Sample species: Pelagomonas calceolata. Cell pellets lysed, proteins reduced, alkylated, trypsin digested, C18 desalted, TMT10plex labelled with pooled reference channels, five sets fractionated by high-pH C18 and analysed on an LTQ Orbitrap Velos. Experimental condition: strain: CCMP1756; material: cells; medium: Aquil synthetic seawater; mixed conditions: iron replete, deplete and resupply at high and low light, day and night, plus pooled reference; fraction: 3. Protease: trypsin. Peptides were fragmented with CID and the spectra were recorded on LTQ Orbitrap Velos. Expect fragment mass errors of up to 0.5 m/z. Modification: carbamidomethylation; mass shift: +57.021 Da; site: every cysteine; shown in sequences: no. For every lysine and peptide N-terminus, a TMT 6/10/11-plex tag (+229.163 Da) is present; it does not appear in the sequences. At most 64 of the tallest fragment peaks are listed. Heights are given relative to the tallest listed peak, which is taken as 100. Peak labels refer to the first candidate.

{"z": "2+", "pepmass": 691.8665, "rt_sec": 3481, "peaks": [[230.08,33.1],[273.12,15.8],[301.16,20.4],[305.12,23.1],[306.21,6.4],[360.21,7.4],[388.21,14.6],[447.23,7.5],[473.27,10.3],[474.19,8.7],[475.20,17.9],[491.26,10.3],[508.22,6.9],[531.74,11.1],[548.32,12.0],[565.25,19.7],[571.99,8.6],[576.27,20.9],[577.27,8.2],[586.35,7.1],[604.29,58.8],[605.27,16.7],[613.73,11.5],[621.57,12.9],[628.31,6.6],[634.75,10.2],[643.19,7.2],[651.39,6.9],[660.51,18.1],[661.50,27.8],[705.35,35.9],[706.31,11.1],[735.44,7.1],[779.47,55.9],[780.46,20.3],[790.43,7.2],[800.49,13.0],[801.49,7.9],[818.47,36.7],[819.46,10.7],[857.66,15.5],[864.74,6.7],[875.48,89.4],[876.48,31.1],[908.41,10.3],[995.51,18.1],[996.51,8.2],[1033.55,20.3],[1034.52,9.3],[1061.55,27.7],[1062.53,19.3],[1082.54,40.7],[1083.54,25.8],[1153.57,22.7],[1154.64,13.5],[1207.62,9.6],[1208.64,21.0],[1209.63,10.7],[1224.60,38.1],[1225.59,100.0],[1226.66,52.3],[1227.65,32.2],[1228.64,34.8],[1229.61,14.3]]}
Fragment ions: 508.22 y3 +WFR | 565.25 y4 +G | 779.47 y6 +TL | 908.41 y7 +E | 995.51 y8 +S | 1082.54 y9 +S | 301.16 b1 +A | 388.21 b2 +S | 475.20 b3 +S | 604.29 b4 +E | 705.35 b5 +T | 818.47 b6 +L | 875.48 b7 +G | 1061.55 b8 +W | 1208.64 b9 +F | 305.12 y2-NH3 | 491.26 y3-NH3 | 548.32 y4-NH3 | 586.35 b4-H2O | 800.49 b6-H2O | 273.12 a1 | 360.21 a2 | 447.23 a3 | 576.27 a4 | 790.43 a6 | 1033.55 a8 | 605.27 b4 isotope | 706.31 b5 isotope | 780.46 y6 isotope | 801.49 b6-H2O isotope | 819.46 b6 isotope | 876.48 b7 isotope | 996.51 y8 isotope | 1062.53 b8 isotope | 1083.54 y9 isotope | 1209.63 b9 isotope
Proposed peptide: ASSETLGWFR, 0.99
PTMs: only the fixed ones; Molecular formula: C60[13C]4H96N15[15N]O18; Explained intensity: 59%; Bond coverage: 9 of 9; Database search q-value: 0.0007; From protein: Plastid light harvesting protein (PECAL_3P24530, A0A8J2STB0); Residues: 55-64; Taxon: Pelagomonas calceolata; Measured neutral mass: 1381.718 Da; Residues the ladder does not order: none